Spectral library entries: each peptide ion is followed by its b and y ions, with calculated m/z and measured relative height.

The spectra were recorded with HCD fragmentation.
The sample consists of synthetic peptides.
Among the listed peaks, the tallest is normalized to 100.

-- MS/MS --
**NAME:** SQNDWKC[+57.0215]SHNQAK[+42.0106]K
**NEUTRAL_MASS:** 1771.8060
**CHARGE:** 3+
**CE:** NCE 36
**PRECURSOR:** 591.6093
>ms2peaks
216.098 : 100.0 b2
1014.479 : 70.0 y8
664.830 : 61.0 y10^2
317.218 : 59.0 y2
630.357 : 57.0 y5
779.365 : 50.0 y12^2
571.790 : 49.0 y9^2
147.113 : 41.0 y1
854.448 : 41.0 y7
388.255 : 32.0 y3
507.743 : 27.0 y8^2
767.416 : 25.0 y6
722.344 : 24.0 y11^2
384.212 : 22.0 y6^2
1142.573 : 17.0 y9
516.314 : 14.0 y4
445.168 : 7.0 b4
843.394 : 5.0 y13^2

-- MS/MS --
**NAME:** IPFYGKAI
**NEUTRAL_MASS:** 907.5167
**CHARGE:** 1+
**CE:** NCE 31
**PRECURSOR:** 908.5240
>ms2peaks
795.440 : 100.0 y7
706.392 : 79.0 b6
777.429 : 73.0 b7
358.213 : 49.0 b3
551.319 : 41.0 y5
211.144 : 39.0 b2
388.255 : 22.0 y4
521.276 : 17.0 b4
578.297 : 17.0 b5
331.234 : 15.0 y3

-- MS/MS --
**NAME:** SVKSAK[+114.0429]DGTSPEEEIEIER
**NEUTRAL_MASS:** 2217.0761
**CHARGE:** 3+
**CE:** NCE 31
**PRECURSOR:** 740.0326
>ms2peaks
572.280 : 100.0 y9^2
1143.553 : 91.0 y9
917.457 : 62.0 y7
659.372 : 41.0 y5
788.415 : 40.0 y6
1046.500 : 38.0 y8
546.288 : 37.0 y4
1075.538 : 37.0 b10
1016.495 : 21.0 y17^2
615.796 : 20.0 y10^2
1230.585 : 16.0 y10
187.108 : 15.0 b2
417.246 : 15.0 y3
175.119 : 14.0 y1
988.506 : 12.0 b9
830.437 : 11.0 b7
304.162 : 9.0 y2
473.272 : 9.0 b5
780.363 : 9.0 b14^2
1022.490 : 9.0 b18^2
538.273 : 7.0 b10^2
952.448 : 7.0 y16^2
715.410 : 6.0 b6
402.235 : 4.0 b4

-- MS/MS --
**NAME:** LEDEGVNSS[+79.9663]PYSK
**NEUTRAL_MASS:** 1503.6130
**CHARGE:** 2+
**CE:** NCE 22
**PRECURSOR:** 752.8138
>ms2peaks
862.334 : 100.0 y7
1018.424 : 72.0 y9
1262.494 : 72.0 y11
243.134 : 68.0 b2
358.161 : 41.0 b3
643.293 : 37.0 b6
494.261 : 35.0 y4
487.203 : 28.0 b4
748.291 : 28.0 y6
631.750 : 25.0 y11^2
234.145 : 19.0 y2
661.259 : 17.0 y5
696.272 : 15.0 y12^2
757.336 : 15.0 b7
961.403 : 15.0 y8
1147.467 : 14.0 y10
544.225 : 11.0 b5
147.113 : 10.0 y1
1271.483 : 7.0 b11
844.368 : 6.0 b8